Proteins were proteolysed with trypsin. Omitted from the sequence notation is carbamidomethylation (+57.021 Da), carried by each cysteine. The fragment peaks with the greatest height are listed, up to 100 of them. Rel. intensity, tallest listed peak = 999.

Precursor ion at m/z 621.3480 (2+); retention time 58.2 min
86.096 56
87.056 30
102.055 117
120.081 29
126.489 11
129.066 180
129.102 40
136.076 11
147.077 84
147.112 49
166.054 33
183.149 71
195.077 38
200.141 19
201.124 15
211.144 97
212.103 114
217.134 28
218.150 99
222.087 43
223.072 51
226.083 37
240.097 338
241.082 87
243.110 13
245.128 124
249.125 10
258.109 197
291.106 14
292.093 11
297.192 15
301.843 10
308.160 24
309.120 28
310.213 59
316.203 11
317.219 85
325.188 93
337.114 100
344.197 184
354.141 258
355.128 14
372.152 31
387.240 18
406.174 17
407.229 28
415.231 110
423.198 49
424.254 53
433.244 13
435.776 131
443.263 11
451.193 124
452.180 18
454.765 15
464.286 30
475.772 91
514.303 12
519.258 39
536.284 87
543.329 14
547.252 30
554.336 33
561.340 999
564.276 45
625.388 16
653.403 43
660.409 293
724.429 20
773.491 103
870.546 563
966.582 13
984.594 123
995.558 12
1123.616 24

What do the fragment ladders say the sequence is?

From precursor m/z 621.3480 and charge 2+, the neutral mass comes to 1240.681 Da.

y ladder (C-terminus first), start = water + proton (19.018):
y1 147.112: +128.094 = K
y2 218.150: +71.038 = A
y3 317.219: +99.069 = V
y4 464.286: +147.067 = F
y5 561.340: +97.054 = P
y6 660.409: +99.069 = V
y7 773.491: +113.082 = L/I
y8 870.546: +97.055 = P
y9 984.594: +114.048 = N
Remaining mass between the last y ion and MH+: 257.09 = maybe C(+57.02) + P, or E + Q; order not shown

From the N-terminus, the b series, with one proton (1.007) as its origin:
b2 258.109: +257.102 = maybe A + W, or C(+57.02) + P, or E + Q; order not shown
b3 372.152: +114.043 = N

Combined: (257.102 Da)NPLVPFVAK. These steps give only the mass of each gap. L stands for leucine or isoleucine, which have the same mass.

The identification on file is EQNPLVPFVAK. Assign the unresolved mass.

Gap 257.102 -> EQ (257.101)
Peptide mass: 1240.682 Da (calculated).

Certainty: confident, 99%
Explained peaks: 86.10 imm(L/I), 87.06 imm(N), 102.06 a1, 120.08 imm(F), 129.10 y1-H2O, 147.11 y1, 183.15 internal PL-CO, 200.14 y2-H2O, 201.12 y2-NH3, 211.14 internal PL, 212.10 internal NP, 217.13 internal PF-CO, 218.15 y2, 240.10 b2-H2O, 241.08 b2-NH3, 243.11 internal QN, 245.13 internal PF, 258.11 b2, 310.21 internal PLV, 317.22 y3, 325.19 internal NPL, 344.20 internal VPF, 354.14 b3-H2O, 355.13 b3-NH3, 372.15 b3, 415.23 internal PFVA, 424.25 internal NPLV, 435.78 y8^2, 443.26 internal VPFV, 451.19 b4-H2O, 452.18 b4-NH3, 464.29 y4, 554.34 internal PLVPF, 561.34 y5, 564.28 b5-H2O, 653.40 internal PLVPFV, 660.41 y6, 773.49 y7, 870.55 y8, 984.59 y9